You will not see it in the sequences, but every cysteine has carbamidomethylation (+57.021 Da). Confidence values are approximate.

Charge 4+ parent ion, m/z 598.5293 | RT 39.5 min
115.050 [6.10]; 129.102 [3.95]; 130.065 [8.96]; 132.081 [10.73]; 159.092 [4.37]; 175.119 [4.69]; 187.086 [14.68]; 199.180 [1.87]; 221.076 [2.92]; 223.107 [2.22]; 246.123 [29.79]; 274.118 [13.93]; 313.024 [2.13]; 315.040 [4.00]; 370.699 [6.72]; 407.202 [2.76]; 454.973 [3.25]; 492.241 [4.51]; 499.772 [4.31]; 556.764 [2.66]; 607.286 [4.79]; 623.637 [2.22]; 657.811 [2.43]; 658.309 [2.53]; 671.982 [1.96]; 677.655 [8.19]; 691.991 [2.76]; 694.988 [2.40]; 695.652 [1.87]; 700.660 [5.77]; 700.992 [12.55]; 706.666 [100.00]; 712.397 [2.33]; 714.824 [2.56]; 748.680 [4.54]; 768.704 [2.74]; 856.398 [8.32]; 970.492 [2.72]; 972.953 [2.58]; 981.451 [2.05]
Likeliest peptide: SWSYRPWNTTENEGSQHRR
Confidence in the match: 99%
Calculated monoisotopic mass: 2390.0901 Da | Precursor mass error: -0.8 ppm | Matched intensity: 63% | Bonds covered: 9 of 18 | From protein: Potassium voltage-gated channel subfamily V member 2 (KCNV2, Q8TDN2) | Location: 10-28 | Organism: Homo sapiens | Observed mass: 2390.088 Da | Stretches of unproven order: S1-W2, Y4-R5, P6-N8, N12-E13, G14-R18
Labelled peaks:
115.050 [6.10] "?"; 129.102 [3.95] "?"; 130.065 [8.96] "?"; 132.081 [10.73] "?"; 159.092 [4.37] "imm W"; 175.119 [4.69] "y1"; 187.086 [14.68] "?"; 199.180 [1.87] "?"; 221.076 [2.92] "?"; 223.107 [2.22] "?"; 246.123 [29.79] "a2"; 274.118 [13.93] "b2"; 313.024 [2.13] "?"; 315.040 [4.00] "?"; 370.699 [6.72] "y6++"; 407.202 [2.76] "int(SYR)"; 454.973 [3.25] "?"; 492.241 [4.51] "y8++"; 499.772 [4.31] "?"; 556.764 [2.66] "y9++"; 607.286 [4.79] "y10++"; 623.637 [2.22] "?"; 657.811 [2.43] "y11++"; 658.309 [2.53] "y11++ 13C"; 671.982 [1.96] "?"; 677.655 [8.19] "y16+++"; 691.991 [2.76] "?"; 694.988 [2.40] "?"; 695.652 [1.87] "?"; 700.660 [5.77] "?"; 700.992 [12.55] "?"; 706.666 [100.00] "y17+++"; 712.397 [2.33] "?"; 714.824 [2.56] "?"; 748.680 [4.54] "?"; 768.704 [2.74] "?"; 856.398 [8.32] "y14++"; 970.492 [2.72] "?"; 972.953 [2.58] "?"; 981.451 [2.05] "?"

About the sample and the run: The biological source of the sample is Homo sapiens. The protein sample was treated with trypsin for digestion. Precursor fragmentation: HCD.